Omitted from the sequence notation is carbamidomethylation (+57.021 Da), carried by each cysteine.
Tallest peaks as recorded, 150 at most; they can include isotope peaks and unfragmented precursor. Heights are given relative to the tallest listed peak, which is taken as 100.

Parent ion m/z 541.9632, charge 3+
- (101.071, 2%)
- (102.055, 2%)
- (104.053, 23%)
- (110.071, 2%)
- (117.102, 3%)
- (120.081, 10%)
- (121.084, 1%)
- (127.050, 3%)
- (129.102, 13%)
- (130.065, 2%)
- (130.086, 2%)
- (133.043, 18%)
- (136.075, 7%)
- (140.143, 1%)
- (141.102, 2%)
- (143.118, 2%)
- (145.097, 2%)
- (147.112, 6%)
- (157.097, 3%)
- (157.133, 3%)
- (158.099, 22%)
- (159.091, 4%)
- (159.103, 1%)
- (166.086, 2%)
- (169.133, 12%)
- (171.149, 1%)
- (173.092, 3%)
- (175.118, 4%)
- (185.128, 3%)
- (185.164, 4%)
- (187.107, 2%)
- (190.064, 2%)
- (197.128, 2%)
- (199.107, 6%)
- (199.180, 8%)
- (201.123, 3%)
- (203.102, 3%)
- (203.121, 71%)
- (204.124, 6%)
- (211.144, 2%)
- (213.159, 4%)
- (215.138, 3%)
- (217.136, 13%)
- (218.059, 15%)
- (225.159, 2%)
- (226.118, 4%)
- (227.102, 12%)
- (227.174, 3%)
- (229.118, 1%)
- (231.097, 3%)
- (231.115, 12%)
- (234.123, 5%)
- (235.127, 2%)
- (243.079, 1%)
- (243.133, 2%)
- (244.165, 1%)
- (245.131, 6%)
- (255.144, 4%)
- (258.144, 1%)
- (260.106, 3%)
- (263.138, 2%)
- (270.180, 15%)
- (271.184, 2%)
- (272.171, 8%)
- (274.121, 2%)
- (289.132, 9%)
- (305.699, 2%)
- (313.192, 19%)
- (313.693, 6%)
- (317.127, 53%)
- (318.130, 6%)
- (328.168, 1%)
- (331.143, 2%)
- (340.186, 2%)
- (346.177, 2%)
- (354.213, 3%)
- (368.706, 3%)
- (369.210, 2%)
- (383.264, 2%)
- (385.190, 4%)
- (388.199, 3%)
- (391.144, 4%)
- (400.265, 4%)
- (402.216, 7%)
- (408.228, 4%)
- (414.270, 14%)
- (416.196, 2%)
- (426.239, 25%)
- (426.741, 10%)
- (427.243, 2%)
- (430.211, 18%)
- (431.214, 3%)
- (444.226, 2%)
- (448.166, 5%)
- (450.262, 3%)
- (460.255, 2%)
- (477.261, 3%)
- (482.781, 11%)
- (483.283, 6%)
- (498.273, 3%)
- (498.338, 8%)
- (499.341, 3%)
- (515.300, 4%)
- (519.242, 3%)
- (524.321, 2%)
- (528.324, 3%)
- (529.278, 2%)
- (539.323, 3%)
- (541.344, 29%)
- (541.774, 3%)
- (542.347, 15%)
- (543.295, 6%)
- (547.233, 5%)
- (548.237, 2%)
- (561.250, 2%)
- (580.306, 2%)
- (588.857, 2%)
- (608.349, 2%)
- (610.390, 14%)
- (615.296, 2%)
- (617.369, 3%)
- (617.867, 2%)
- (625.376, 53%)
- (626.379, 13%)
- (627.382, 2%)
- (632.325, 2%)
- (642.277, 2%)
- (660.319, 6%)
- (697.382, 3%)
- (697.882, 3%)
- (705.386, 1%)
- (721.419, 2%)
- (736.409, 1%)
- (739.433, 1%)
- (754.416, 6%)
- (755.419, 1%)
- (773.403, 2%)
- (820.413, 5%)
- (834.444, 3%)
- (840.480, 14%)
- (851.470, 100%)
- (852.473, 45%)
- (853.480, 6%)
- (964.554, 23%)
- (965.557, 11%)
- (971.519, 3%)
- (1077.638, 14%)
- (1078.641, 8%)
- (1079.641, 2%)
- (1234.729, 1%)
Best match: MVCGVILPEPQKPR, probability 99%
Elemental formula: C71H122N20O19S2; Theoretical neutral mass: 1622.8637 Da; Precursor mass error: +2.5 ppm; Intensity explained: 70%; Backbone bonds with an ion: 12 of 13; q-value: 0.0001; From protein: Uncharacterized protein LOC116292101 (LOC116292101, A0A6P8HFM3)
Assignments: 101.071: imm. Q | 102.055: imm. E | 104.053: imm. M | 129.102: internal-GV-CO | 133.043: imm. C(cam) | 157.097: internal-GV | 175.118: y1 | 185.164: internal-VI-CO | 190.064: internal-CG-CO | 199.107: internal-PE-CO | 199.180: internal-IL-CO | 203.121: a2 | 204.124: a2 M+1 | 211.144: internal-LP | 213.159: internal-VI | 218.059: internal-CG | 226.118: internal-PQ | 227.102: internal-PE | 227.174: internal-IL | 231.115: b2 | 255.144: y2-NH3 | 260.106: internal-VC | 270.180: internal-GVI | 271.184: internal-GVI M+1 | 272.171: y2 | 313.192: y5++ | 313.693: y5++ M+1 | 317.127: internal-VCG | 318.130: internal-VCG M+1 | 340.186: internal-LPE | 354.213: internal-PQK | 368.706: y6-H2O++ | 369.210: y6-H2O++ M+1 | 383.264: internal-GVIL | 391.144: b3 | 400.265: y3 | 416.196: internal-VCGV | 426.239: y7++ | 426.741: y7++ M+1 | 427.243: y7++ M+2 | 430.211: internal-CGVI | 431.214: internal-CGVI M+1 | 448.166: b4 | 482.781: y8++ | 483.283: y8++ M+1 | 519.242: a5 | 528.324: y4 | 539.323: y9++ | 547.233: b5 | 548.237: b5 M+1 | 580.306: internal-PEPQK | 588.857: y10++ | 608.349: y5-NH3 | 617.369: y11++ | 617.867: y11++ M+1 | 625.376: y5 | 626.379: y5 M+1 | 627.382: y5 M+2 | 632.325: a6 | 660.319: b6 | 697.382: y12++ | 697.882: y12++ M+1 | 736.409: y6-H2O | 754.416: y6 | 755.419: y6 M+1 | 773.403: b7 | 834.444: y7-NH3 | 851.470: y7 | 852.473: y7 M+1 | 853.480: y7 M+2 | 964.554: y8 | 965.557: y8 M+1 | 1077.638: y9 | 1078.641: y9 M+1 | 1079.641: y9 M+2

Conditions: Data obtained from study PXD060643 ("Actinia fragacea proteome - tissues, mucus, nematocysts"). The sample was obtained from Actinia fragacea. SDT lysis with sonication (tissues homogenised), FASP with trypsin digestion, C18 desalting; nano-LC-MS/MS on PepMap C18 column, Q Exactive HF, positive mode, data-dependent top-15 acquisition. Sample conditions: material: nematocysts; extract: SDT buffer protein extract, trypsin digest. Digested with trypsin. Instrument: Q Exactive HF.